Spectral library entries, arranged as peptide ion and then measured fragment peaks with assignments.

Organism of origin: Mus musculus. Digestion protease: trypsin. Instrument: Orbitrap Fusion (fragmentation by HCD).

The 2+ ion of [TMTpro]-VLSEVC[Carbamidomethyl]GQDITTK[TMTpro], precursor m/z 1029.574
173.503 = 100,
404.284 = 79 b1,
451.322 = 52 y1,
173.494 = 45,
517.369 = 42 b2,
733.444 = 42 b4,
832.514 = 39 b5,
653.418 = 38 y3,
305.216 = 35 cleaved tag,
376.290 = 30 a1,
552.370 = 28 y2,
230.171 = 26,
766.505 = 26 y4,
1292.653 = 24 b9,
1898.016 = 22,
604.400 = 22 b3,
1066.610 = 21 y7,
1903.006 = 18,
1904.048 = 16,
1226.641 = 15 y8,
881.529 = 15 y5,
1197.033 = 15,
476.656 = 15,
476.695 = 13,
1049.582 = 13,
1407.330 = 12,
992.538 = 12 b6,
376.803 = 11,
408.373 = 11,
693.564 = 10,
441.020 = 10,
233.180 = 10,
846.073 = 10,
582.025 = 10,
789.667 = 9,
494.669 = 9,
138.055 = 9,
194.964 = 8,
196.527 = 7,
122.442 = 7
Estimated probability: 99%

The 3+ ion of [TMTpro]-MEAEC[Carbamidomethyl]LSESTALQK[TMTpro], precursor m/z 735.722
765.379 = 100 b4,
451.321 = 97 y1,
925.410 = 95 b5,
579.380 = 66 y2,
834.400 = 47,
636.336 = 46 b3,
692.464 = 45 y3,
1038.495 = 40 b6,
173.502 = 30,
565.299 = 30 b2,
562.354 = 28 y2-NH3,
417.704 = 28,
383.194 = 24,
763.501 = 22 y4,
474.246 = 22,
463.209 = 21,
1309.791 = 21,
554.261 = 19,
1023.030 = 18,
175.119 = 18,
1025.039 = 18,
343.144 = 17,
1308.790 = 16,
305.216 = 15 cleaved tag,
391.706 = 15,
217.082 = 14 internal-SE,
563.267 = 14,
171.076 = 14,
436.257 = 14 b1,
1107.515 = 14 b7-H2O,
230.170 = 13,
1125.526 = 13 b7,
199.071 = 13 internal-SE-H2O,
102.055 = 12 imm E,
897.415 = 12 a5,
1043.584 = 11,
1022.532 = 11,
561.369 = 10 y2-H2O,
618.418 = 9,
951.584 = 8 y6
Estimated probability: 99%

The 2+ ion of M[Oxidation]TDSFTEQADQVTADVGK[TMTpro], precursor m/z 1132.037
173.502 = 100,
894.526 = 65 y6,
508.343 = 49 y2,
607.412 = 37 y3,
722.441 = 25 y4,
451.322 = 24 y1,
793.477 = 23 y5,
993.594 = 22 y7,
477.346 = 19,
305.215 = 15 cleaved tag,
364.119 = 15 b3,
1236.665 = 14,
249.090 = 14 b2,
138.056 = 12,
204.088 = 12,
681.254 = 11 b6-H2O,
924.475 = 11,
451.151 = 11 b4,
945.405 = 10,
346.107 = 10 b3-H2O,
1104.432 = 10,
743.180 = 10,
558.094 = 9,
347.604 = 9,
311.545 = 8,
193.956 = 8,
144.610 = 7,
137.640 = 6,
151.116 = 6,
124.354 = 6,
104.160 = 5,
116.145 = 5,
109.987 = 5,
104.859 = 5,
101.521 = 5,
107.251 = 4
Estimated probability: 99%

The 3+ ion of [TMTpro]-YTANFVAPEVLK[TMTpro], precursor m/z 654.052
754.407 = 100 b4,
451.321 = 80 y1,
616.437 = 76,
120.081 = 65 imm F,
517.368 = 65,
901.476 = 62 b5,
564.406 = 55 y2,
703.469 = 48,
227.103 = 45 internal-PE,
889.569 = 34 y5,
663.474 = 28 y3,
1000.544 = 28 b6,
508.311 = 26,
393.757 = 25,
804.516 = 24,
490.794 = 24,
418.300 = 23,
786.506 = 23,
640.364 = 23 b3,
1071.582 = 22 b7,
685.460 = 22,
326.172 = 21 internal-PEV,
305.215 = 19 cleaved tag,
212.103 = 19,
240.098 = 17,
199.108 = 16 internal-PE-CO,
384.751 = 16,
490.300 = 15,
313.151 = 14,
343.233 = 13,
149.566 = 13,
451.243 = 13,
445.289 = 13 y5^2,
203.139 = 12,
792.517 = 12 y4,
388.289 = 12,
569.326 = 12 b2,
468.279 = 11 b1,
873.481 = 11 a5,
213.087 = 11
Estimated probability: 99%

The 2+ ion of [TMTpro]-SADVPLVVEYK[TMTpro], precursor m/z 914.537
751.407 = 100,
173.498 = 83,
578.313 = 75 b3,
750.406 = 56,
677.382 = 55 b4,
451.322 = 49 y1,
1151.704 = 44 y7,
725.381 = 40,
886.476 = 35,
305.215 = 26 cleaved tag,
580.365 = 25,
230.171 = 23,
614.386 = 21 y2,
717.426 = 21,
842.497 = 20 y4,
887.517 = 20 b6,
986.590 = 17 b7,
392.248 = 16 b1,
638.349 = 16,
637.383 = 12,
749.402 = 12,
1085.658 = 11 b8,
743.427 = 11 y3,
660.403 = 11,
613.790 = 11,
476.653 = 10,
388.289 = 9,
941.562 = 9 y5,
463.287 = 9 b2,
421.247 = 8,
604.282 = 8,
1250.772 = 8 y8,
476.611 = 8,
1014.543 = 8,
674.806 = 8,
649.383 = 8 a4,
211.145 = 8,
476.722 = 8,
1214.691 = 7 b9,
476.688 = 7
Estimated probability: 99%